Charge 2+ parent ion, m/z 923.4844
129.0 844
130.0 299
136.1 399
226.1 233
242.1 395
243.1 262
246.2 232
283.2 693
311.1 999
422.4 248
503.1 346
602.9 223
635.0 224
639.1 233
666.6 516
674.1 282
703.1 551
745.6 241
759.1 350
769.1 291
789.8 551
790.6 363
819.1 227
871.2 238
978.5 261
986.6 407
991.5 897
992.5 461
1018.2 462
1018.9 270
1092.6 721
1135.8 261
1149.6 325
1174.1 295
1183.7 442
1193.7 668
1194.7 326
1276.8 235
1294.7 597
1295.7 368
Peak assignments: y2 +VK at 246.2, y4 +EK at 503.1, y5 +Y at 666.6, y8 +PLD at 991.5, y9 +T at 1092.6, y10 +T at 1193.7, y11 +T at 1294.7, b2 +YF at 311.1, y1-H2O at 129.0, y11-H2O++ at 639.1, a2 at 283.2, y8 M+1 at 992.5, y10 M+1 at 1194.7, y11 M+1 at 1295.7
Assignment: YFLQTTTPLDYEKVK [very strong]
Modified residues: none
Mass error: -1.0 ppm
Explained intensity: 49%
Bond coverage: 8 of 14
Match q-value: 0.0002
Protein's organism: Mus musculus
Observed mass: 1844.954 Da

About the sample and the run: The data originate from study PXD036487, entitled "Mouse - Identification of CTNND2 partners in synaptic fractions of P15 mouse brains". The material is from Mus musculus. The peptides come from proteins digested with trypsin. Instrument used: Orbitrap Fusion. Fragmentation used: HCD. Fragment tolerance: 0.5 m/z.